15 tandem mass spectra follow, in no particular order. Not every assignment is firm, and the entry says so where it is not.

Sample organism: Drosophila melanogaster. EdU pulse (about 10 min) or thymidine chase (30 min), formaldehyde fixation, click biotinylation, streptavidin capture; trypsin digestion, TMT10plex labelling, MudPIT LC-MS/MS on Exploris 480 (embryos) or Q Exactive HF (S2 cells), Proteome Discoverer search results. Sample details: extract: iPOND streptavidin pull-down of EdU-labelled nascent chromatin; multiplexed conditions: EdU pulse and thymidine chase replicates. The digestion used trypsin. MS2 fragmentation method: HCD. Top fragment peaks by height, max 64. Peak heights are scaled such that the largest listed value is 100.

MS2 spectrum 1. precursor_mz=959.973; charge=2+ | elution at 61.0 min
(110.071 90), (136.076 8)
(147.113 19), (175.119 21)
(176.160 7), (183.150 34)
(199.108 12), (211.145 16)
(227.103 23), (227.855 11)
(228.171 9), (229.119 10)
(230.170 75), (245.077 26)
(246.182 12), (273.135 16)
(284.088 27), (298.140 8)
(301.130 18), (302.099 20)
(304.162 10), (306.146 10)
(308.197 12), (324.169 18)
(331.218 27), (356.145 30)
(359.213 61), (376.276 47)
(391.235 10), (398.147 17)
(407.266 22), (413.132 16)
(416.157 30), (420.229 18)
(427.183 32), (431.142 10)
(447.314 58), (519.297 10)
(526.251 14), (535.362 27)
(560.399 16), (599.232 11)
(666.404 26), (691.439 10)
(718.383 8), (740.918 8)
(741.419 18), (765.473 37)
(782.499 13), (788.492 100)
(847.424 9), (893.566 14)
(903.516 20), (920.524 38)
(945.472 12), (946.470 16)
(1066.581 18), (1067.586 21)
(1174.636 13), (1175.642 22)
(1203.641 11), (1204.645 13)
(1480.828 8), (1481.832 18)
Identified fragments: y1 (376.28); y2 (447.31); y3 (560.40); y4 (691.44); y5 (788.49); y6 (903.52); y7 (1066.58); y8 (1203.64); b3 (302.10); b4 (431.14); b3-H2O (284.09); b4-H2O (413.13); b6-H2O (599.23); int SVH (324.17); int HYD (416.16); H immonium (110.07); Y immonium (136.08); intact tag (230.17); y7 M+1 (1067.59); y8 M+1 (1204.65)
Leading candidate: EGDEVSVHYDPMIAK(tmt)
Confidence in the match: very strong
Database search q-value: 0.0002
Protein: GM14617p (Mccc1, Q9V9T5)
Protein positions: 401-415
Order taken from the database: E1-D3, V5-V7

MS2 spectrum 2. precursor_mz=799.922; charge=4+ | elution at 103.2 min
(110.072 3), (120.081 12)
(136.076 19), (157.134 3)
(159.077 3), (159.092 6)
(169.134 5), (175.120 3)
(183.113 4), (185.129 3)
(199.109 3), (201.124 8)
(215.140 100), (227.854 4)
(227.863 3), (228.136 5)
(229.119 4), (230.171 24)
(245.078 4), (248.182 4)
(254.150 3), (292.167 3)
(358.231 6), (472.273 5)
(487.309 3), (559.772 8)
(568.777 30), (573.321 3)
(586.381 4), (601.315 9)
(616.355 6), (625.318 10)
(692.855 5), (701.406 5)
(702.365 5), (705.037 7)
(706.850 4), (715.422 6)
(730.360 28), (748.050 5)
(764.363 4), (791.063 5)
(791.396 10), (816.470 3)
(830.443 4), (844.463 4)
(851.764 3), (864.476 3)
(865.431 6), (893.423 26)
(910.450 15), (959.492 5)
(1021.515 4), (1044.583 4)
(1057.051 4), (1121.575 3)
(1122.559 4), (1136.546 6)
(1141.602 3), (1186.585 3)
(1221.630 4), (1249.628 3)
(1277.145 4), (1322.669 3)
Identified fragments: y2 (215.14); b6 (1021.52); b7 (1136.55); b7²⁺ (568.78); b8 (1249.63); b8²⁺ (625.32); b9²⁺ (706.85); b10²⁺ (764.36); b13²⁺ (1057.05); b13³⁺ (705.04); b14²⁺ (1121.58); b14³⁺ (748.05); b15³⁺ (791.06); b7-H2O²⁺ (559.77); b17-H2O²⁺ (1277.15); a8 (1221.63); int AL-CO (157.13); int SA (159.08); int LS-H2O (183.11); int AL (185.13); int LS (201.12); int LN (228.14); int DL (229.12); int DE (245.08); int K(tmt)E (487.31); int K(tmt)DL (586.38); int K(tmt)EE (616.36); int DEVK(tmt) (701.41); int EVK(tmt)E (715.42); Y immonium (136.08); intact tag (230.17); b15³⁺ M+1 (791.40)
Leading candidate: QNEEYK(tmt)DLYDEVK(tmt)EELSALNIPV
Confidence in the match: strong
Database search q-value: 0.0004
Protein: H/ACA ribonucleoprotein complex subunit 2 (NHP2, Q9V3U2)
Protein positions: 138-160
Order taken from the database: Q1-K6, E11-K13, L16-I21, P22-V23

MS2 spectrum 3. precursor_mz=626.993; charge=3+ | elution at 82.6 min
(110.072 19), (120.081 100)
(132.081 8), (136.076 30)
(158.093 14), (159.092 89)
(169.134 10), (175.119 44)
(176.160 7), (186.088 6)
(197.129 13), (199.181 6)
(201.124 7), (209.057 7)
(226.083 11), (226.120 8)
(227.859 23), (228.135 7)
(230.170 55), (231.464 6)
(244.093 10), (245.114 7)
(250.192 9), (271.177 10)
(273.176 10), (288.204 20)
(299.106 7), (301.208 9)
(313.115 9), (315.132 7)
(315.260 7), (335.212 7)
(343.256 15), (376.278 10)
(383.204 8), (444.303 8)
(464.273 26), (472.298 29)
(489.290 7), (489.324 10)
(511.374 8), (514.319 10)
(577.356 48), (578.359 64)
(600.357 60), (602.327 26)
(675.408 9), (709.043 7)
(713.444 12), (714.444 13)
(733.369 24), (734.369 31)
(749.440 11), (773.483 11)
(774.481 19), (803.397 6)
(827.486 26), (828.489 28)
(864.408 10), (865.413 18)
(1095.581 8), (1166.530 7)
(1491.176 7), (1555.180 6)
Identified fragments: y1 (175.12); y2 (288.20); y5 (602.33); y6 (733.37); y7 (864.41); b1 (343.26); b2 (472.30); b3 (600.36); b4 (713.44); b5 (827.49); y1-NH3 (158.09); y2-NH3 (271.18); a1 (315.26); a2 (444.30); int GQE (315.13); W immonium (159.09); intact tag (230.17); b4 M+1 (714.44); y6 M+1 (734.37); b5 M+1 (828.49); y7 M+1 (865.41)
Leading candidate: (tmt)-IEQINWMMGQEIR at M+2
Confidence in the match: very strong
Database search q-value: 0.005
Protein: Glyoxylate reductase/hydroxypyruvate reductase (CCG31673, Q9VII9)
Protein positions: 140-152
Order taken from the database: G9-E11

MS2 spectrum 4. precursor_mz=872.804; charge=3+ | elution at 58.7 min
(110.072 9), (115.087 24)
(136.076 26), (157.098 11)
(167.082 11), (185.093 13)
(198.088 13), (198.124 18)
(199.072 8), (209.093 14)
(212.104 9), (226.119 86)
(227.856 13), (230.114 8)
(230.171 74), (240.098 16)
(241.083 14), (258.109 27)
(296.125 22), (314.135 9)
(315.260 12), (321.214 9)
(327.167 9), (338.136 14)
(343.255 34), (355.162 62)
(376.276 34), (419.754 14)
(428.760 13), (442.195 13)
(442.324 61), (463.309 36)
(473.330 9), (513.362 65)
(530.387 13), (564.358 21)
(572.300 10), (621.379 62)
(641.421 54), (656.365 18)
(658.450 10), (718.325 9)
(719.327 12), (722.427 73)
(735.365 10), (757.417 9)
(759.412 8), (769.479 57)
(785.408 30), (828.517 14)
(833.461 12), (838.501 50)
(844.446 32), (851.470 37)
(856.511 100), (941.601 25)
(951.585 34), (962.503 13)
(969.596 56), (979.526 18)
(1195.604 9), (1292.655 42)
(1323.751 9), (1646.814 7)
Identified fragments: y1 (376.28); y2 (463.31); y3 (564.36); y4 (621.38); y5 (722.43); y6 (851.47); y7 (979.53); y9 (1195.60); y10 (1292.66); y13 (1646.81); b1 (343.26); b2 (442.32); b3 (513.36); b4 (641.42); b5 (769.48); b6 (856.51); b7 (969.60); b10 (1323.75); y6-H2O (833.46); y7-NH3 (962.50); b6-H2O (838.50); b7-H2O (951.59); a1 (315.26); a6 (828.52); a7 (941.60); int PS-CO (157.10); int PS-H2O (167.08); int PS (185.09); int PQ-CO (198.12); int PQ (226.12); int QE-CO (230.11); int QE-H2O (240.10); int QE (258.11); int EPS-H2O (296.13); int EPS (314.14); int PQE (355.16); int QEPS (442.20); intact tag (230.17)
Leading candidate: (tmt)-LVAQQSLPQEPSEQETGTSK(tmt) at M+1
Confidence in the match: very strong
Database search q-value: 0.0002
Order taken from the database: P8-E10, S12-E13

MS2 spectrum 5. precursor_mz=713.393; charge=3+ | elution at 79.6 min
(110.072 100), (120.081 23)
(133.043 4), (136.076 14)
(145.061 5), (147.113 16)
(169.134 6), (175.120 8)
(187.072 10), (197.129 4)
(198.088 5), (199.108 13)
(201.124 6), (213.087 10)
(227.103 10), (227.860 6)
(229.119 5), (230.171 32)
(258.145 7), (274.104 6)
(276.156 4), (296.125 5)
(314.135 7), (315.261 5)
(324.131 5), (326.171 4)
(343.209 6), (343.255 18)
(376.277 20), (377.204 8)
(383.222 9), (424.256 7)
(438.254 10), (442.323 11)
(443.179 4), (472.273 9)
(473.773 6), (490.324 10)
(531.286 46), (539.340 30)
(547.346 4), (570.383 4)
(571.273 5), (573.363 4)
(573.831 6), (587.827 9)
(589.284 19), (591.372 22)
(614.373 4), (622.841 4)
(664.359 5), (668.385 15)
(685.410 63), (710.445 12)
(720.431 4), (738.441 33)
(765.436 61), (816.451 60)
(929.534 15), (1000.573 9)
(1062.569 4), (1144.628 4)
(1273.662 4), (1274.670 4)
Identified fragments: y1 (376.28); y2 (539.34); y3 (668.39); y4 (765.44); y4²⁺ (383.22); b1 (343.26); b2 (442.32); b3 (570.38); b4 (685.41); b5 (816.45); b6 (929.53); b7 (1000.57); b9 (1144.63); b10 (1273.66); a1 (315.26); int SGE (274.10); int EVP (326.17); Y immonium (136.08); intact tag (230.17); b10 M+1 (1274.67)
Leading candidate: (tmt)-IVQDMIASGEVPEYK(tmt) at M+1
Confidence in the match: very strong
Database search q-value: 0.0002
Protein: J domain-containing protein CG6693 (CG6693, Q9VGR7)
Protein positions: 162-176
Order taken from the database: S8-G9

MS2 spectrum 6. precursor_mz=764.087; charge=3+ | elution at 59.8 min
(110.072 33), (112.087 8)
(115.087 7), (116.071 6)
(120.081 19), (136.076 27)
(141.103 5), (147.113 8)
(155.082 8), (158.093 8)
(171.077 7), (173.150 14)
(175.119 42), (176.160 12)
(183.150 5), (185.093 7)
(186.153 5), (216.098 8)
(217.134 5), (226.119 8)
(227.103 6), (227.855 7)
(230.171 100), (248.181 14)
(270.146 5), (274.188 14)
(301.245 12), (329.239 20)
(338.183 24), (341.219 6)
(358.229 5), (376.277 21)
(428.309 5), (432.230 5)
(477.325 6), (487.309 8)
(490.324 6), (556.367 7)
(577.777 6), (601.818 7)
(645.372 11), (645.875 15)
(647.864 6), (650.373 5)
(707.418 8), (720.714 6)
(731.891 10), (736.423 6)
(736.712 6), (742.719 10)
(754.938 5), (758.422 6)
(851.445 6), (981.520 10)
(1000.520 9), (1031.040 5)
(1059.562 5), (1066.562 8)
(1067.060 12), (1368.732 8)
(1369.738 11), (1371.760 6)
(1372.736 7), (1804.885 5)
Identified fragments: y1 (175.12); y9²⁺ (645.37); b1 (329.24); b2 (428.31); b3 (556.37); b7 (1000.52); y1-NH3 (158.09); a1 (301.25); R-NH3 immonium (112.09); intact tag (230.17); y9²⁺ M+1 (645.88)
Leading candidate: (tmt)-VVQAEEDSLK(tmt)VQENSR at M+1
Confidence in the match: weak

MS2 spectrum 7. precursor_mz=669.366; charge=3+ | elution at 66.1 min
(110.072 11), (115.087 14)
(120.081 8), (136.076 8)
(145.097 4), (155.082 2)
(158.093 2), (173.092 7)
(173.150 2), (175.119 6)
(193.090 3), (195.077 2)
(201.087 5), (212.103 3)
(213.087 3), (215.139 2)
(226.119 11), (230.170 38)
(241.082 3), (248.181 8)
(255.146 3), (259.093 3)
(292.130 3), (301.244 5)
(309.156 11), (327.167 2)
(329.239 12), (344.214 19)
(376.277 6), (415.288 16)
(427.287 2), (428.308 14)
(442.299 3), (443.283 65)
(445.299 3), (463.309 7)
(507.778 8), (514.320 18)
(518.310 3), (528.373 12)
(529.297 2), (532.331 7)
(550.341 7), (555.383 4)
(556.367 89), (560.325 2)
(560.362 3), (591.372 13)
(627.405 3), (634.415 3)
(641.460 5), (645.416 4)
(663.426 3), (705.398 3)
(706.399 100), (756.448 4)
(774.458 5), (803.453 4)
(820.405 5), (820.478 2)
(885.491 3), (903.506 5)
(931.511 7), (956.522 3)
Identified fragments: no ion series assigned
Leading candidate: no reliable match

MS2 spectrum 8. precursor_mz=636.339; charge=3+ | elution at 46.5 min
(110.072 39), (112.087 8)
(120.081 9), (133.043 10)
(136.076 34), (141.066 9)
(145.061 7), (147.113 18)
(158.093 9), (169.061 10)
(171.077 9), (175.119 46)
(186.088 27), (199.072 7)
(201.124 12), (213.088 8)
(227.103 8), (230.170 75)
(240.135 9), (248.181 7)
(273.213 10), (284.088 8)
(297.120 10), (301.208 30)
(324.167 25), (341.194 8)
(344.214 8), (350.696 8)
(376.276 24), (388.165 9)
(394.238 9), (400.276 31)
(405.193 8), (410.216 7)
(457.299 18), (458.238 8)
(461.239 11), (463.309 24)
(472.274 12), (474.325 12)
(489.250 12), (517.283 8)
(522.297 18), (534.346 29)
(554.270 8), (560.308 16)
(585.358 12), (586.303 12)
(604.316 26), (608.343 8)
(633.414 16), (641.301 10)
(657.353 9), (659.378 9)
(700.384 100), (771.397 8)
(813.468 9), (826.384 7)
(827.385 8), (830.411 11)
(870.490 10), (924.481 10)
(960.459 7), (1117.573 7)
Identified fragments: y1 (376.28); y2 (463.31); y3 (534.35); y4 (633.41); b1 (301.21); b3 (517.28); b4 (604.32); b6 (830.41); b4-H2O (586.30); a1 (273.21); intact tag (230.17)
Leading candidate: (tmt)-AESSPEEGQQVASK(tmt) at M+2
Confidence in the match: very strong
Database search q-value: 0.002
Protein: LD38910p (Dmel\CG8441, Q7K1V1)
Protein positions: 186-199
Order taken from the database: E2-S3, P5-E6, E7-Q10

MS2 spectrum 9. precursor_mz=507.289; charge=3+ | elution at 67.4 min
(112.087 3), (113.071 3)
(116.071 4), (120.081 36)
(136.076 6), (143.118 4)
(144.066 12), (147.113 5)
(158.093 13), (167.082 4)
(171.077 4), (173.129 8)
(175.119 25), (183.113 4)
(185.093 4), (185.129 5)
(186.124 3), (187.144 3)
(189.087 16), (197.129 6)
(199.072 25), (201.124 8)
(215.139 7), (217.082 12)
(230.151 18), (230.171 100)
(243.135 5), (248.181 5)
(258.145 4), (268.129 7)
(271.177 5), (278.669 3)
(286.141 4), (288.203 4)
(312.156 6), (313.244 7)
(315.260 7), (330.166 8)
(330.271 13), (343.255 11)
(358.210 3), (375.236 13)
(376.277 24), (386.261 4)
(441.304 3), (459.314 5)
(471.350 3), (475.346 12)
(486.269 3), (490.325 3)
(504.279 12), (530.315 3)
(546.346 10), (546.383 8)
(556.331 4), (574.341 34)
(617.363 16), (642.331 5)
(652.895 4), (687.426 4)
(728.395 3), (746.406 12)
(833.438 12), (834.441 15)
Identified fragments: y1 (175.12); y2 (288.20); y3 (375.24); y4 (504.28); y5 (617.36); y6 (746.41); y7 (833.44); b2 (217.08); b3 (574.34); b4 (687.43); y1-NH3 (158.09); y2-NH3 (271.18); y3-NH3 (358.21); y4-H2O (486.27); y6-H2O (728.40); b2-H2O (199.07); b3-H2O (556.33); b3-H2O²⁺ (278.67); a2 (189.09); a3 (546.35); int LSE-H2O (312.16); int LSE (330.17); R-NH3 immonium (112.09); intact tag (230.17)
Leading candidate: DTK(tmt)LSELESLR
Confidence in the match: very strong
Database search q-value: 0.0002
Protein: DNA topoisomerase 2 (Top2, P15348)
Protein positions: 1147-1157
Order taken from the database: D1-T2

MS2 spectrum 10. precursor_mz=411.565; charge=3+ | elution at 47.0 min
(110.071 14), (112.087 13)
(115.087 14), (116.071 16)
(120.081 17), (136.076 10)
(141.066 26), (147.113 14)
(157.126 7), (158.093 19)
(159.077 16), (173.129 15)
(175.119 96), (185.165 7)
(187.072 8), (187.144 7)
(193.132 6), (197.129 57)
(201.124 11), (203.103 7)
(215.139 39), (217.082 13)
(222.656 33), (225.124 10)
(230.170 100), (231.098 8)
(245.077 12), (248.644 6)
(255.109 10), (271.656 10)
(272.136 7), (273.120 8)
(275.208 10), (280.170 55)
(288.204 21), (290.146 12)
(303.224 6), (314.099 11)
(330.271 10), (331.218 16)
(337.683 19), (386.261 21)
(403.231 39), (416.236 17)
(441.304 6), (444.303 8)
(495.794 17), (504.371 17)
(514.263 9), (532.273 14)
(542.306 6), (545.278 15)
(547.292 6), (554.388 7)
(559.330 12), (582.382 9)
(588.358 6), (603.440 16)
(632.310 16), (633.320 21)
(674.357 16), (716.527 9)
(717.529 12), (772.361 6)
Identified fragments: y1 (175.12); y2 (288.20); y3²⁺ (222.66); y4²⁺ (280.17); y5²⁺ (337.68); b1 (331.22); b2 (444.30); b3 (559.33); b4 (674.36); y1-NH3 (158.09); y4-NH3 (542.31); y4-NH3²⁺ (271.66); y6-NH3 (772.36); a1 (303.22); R-NH3 immonium (112.09); intact tag (230.17)
Leading candidate: (tmt)-TIDDDRLR
Confidence in the match: very strong
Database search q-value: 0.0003
Protein: Polyadenylate-binding protein (pAbp, P21187)
Protein positions: 297-304
Order taken from the database: none

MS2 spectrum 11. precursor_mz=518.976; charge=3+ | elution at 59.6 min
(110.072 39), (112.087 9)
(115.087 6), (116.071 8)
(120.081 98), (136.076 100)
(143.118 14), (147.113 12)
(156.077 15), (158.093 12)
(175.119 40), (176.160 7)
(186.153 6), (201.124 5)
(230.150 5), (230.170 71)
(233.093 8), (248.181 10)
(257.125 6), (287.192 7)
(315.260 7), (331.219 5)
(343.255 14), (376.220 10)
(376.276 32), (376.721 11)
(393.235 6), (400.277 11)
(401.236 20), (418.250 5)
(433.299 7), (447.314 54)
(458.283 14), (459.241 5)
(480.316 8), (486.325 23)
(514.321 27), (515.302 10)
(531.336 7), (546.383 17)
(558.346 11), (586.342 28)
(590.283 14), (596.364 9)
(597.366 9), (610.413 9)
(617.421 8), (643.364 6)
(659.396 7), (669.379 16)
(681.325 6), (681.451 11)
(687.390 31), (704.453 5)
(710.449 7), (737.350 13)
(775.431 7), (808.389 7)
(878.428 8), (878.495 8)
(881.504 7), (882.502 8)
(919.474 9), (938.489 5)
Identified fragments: y1 (376.28); y2 (447.31); y3 (546.38); y4 (617.42); y5 (704.45); b1 (343.26); b2 (458.28); b3 (515.30); b4 (586.34); b5 (687.39); b5-H2O (669.38); b7-H2O (919.47); a1 (315.26); a4 (558.35); a5 (659.40); Y immonium (136.08); intact tag (230.17)
Leading candidate: (tmt)-LDGATYSAVAK(tmt) at M+1
Confidence in the match: strong
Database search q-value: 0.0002
Order taken from the database: none

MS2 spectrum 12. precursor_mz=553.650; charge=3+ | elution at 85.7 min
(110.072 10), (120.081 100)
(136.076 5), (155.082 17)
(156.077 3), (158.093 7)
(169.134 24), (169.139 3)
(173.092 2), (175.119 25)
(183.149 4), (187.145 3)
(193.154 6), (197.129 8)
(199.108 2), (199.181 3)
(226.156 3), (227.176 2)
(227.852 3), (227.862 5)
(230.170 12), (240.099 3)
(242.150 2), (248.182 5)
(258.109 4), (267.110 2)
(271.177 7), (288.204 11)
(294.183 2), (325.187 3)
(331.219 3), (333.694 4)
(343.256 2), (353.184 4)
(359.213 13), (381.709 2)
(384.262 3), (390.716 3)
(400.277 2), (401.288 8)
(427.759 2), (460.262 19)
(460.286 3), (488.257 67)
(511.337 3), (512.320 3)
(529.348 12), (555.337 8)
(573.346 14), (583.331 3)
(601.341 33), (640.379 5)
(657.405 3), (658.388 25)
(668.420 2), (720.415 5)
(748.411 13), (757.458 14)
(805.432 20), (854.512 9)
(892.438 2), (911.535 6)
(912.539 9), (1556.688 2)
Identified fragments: y1 (175.12); y2 (288.20); y3 (401.29); y4 (529.35); y5 (658.39); y6 (757.46); y7 (854.51); y7²⁺ (427.76); y8 (911.54); b1 (359.21); b2 (488.26); b3 (601.34); b4 (748.41); b5 (805.43); y1-NH3 (158.09); y2-NH3 (271.18); y3-NH3 (384.26); y4-H2O (511.34); y4-NH3 (512.32); b3-H2O (583.33); a1 (331.22); a2 (460.26); a3 (573.35); a4 (720.42); int GP (155.08); int PV-CO (169.13); int PV (197.13); int LI-CO (199.18); int LI (227.18); int QL (242.15); int Q(deam)Q (258.11); F immonium (120.08); intact tag (230.17)
Leading candidate: (tmt)-EEIFGPVQ(deam)QLIR
Confidence in the match: very strong
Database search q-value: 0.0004
Order taken from the database: none

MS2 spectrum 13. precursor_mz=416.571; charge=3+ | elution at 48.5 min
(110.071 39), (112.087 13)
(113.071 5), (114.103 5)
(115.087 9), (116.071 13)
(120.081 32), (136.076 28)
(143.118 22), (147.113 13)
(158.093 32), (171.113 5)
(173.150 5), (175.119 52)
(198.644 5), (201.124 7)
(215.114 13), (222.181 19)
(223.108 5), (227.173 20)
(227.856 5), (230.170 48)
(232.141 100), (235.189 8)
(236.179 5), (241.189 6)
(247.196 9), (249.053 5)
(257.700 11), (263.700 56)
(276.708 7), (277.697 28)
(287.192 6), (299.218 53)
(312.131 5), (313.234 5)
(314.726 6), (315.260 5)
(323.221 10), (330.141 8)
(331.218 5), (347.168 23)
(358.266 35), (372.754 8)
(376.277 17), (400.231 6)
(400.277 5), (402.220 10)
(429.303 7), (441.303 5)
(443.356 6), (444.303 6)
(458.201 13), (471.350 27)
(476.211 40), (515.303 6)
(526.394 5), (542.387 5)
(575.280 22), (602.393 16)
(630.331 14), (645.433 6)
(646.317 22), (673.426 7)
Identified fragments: y1 (175.12); y2 (232.14); y3 (347.17); y4 (476.21); y5 (575.28); y6 (646.32); b1 (358.27); b2 (471.35); b2²⁺ (236.18); b3 (602.39); b4 (673.43); y1-NH3 (158.09); y2-NH3 (215.11); y3-NH3 (330.14); y4-H2O (458.20); b2-H2O²⁺ (227.17); a2 (443.36); a4 (645.43); int AV-CO (143.12); int AV (171.11); R-NH3 immonium (112.09); intact tag (230.17)
Leading candidate: (tmt)-KLMAVEDGR
Confidence in the match: moderate
Competing matches: K(tmt)LMAVEDGR (very weak)
Protein: Programmed cell death protein 4 (Pdcd4, Q9VY91)
Protein positions: 58-66

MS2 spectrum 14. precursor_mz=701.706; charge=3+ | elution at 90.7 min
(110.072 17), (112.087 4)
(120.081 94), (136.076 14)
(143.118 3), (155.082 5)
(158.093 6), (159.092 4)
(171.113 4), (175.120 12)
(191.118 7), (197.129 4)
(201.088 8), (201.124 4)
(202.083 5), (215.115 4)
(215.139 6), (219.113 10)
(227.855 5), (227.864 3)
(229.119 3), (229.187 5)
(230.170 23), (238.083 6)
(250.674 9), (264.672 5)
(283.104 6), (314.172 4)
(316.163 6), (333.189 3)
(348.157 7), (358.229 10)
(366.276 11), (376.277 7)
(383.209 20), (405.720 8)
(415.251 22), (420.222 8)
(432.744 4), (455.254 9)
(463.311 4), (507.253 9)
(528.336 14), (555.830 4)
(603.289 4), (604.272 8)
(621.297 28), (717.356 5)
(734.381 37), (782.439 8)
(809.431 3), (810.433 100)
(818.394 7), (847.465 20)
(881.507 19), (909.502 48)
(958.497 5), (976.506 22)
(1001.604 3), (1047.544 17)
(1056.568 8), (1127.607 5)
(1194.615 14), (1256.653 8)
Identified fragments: y1 (175.12); y3 (333.19); y4 (420.22); y5 (507.25); y6 (621.30); y7 (734.38); y8 (847.47); y9 (976.51); y10 (1047.54); y11 (1194.62); b1 (358.23); b2 (415.25); b3 (528.34); b6 (810.43); b7 (909.50); b8 (1056.57); b9 (1127.61); b10 (1256.65); y1-NH3 (158.09); y2-NH3 (215.12); y3-NH3 (316.16); y6-H2O (603.29); y6-NH3 (604.27); y7-NH3 (717.36); y9-H2O (958.50); a6 (782.44); a7 (881.51); int GL-CO (143.12); int GL (171.11); int FA-CO (191.12); int AE (201.09); int NS (202.08); int FA (219.11); int D(-h2o)AN (283.10); int AEI (314.17); int FAE (348.16); R-NH3 immonium (112.09); F immonium (120.08); intact tag (230.17)
Leading candidate: (tmt)-QGLD(-h2o)ANVFAEIINSSTGR
Confidence in the match: strong
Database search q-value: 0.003
Order taken from the database: D4-N6, T16-G17

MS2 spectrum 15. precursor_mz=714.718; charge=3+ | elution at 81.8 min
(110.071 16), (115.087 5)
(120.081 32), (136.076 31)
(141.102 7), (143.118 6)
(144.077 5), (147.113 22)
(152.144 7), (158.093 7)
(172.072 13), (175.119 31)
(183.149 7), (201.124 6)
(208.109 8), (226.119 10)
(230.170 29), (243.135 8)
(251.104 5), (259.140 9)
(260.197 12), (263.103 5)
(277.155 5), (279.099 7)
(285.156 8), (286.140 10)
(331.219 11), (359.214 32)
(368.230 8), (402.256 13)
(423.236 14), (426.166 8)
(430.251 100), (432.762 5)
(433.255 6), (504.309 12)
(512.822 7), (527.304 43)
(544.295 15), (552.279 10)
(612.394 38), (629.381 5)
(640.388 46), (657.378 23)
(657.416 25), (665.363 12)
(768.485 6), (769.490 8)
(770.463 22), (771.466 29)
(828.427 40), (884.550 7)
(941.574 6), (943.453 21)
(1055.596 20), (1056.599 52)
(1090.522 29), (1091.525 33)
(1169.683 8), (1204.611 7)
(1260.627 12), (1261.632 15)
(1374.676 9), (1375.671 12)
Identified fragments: y1 (175.12); y3 (423.24); y4 (552.28); y5 (665.36); y6 (828.43); y7 (943.45); y8 (1090.52); y10 (1260.63); y11 (1374.68); b5 (768.49); y1-NH3 (158.09); y2-NH3 (259.14); b6-H2O²⁺ (432.76); b6-NH3²⁺ (433.26); int NGL (285.16); int FDY (426.17); F immonium (120.08); Y immonium (136.08); intact tag (230.17); y8 M+1 (1091.53); y10 M+1 (1261.63); y11 M+1 (1375.67)
Leading candidate: EAPIK(tmt)NGLFDYLEFTR
Confidence in the match: very strong
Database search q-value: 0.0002
Protein: Myosin regulatory light chain sqh (sqh, P40423)
Protein positions: 147-162
Order taken from the database: E1-K5, G7-L8, F14-T15